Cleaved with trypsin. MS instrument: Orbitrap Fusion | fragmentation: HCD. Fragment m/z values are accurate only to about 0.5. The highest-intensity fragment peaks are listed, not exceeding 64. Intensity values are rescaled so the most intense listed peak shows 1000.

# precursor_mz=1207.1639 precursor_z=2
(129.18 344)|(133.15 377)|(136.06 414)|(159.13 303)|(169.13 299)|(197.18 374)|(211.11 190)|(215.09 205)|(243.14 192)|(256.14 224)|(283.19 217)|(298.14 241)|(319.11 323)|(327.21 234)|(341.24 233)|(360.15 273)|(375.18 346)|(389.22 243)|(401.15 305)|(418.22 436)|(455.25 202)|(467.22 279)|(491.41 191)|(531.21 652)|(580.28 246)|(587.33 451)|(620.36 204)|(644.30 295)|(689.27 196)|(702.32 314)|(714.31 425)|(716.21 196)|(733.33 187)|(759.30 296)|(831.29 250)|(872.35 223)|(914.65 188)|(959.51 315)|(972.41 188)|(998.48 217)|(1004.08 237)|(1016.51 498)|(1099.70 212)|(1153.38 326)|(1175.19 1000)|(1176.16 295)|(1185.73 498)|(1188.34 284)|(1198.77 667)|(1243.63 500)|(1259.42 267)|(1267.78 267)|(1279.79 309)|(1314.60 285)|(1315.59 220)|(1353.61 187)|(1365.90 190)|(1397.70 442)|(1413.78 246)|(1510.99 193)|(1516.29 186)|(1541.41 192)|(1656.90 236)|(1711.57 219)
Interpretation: (carb)-M(ox)QVILLDKVANLGSLGDQVNVK (high)
Formula: C104H181N29O34S
Monoisotopic mass: 2412.3046 Da
Mass error: +3.6 ppm
Share of listed intensity explained: 35%
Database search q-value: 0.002
Neutral mass: 2412.313 Da
Identified fragments:
b2: 319.11
y3: 360.15
b3-NH3: 401.15
b3: 418.22
b4: 531.21
y5: 587.33
b5: 644.30
y6: 702.32
y7: 759.30
b7 or y8: 872.35
y9: 959.51
y10-H2O or y19^2+: 998.48
y10: 1016.51
b9: 1099.70
y12: 1243.63
y13: 1314.60
y13 isotope: 1315.59
b12: 1397.70
y14: 1413.78
y16: 1656.90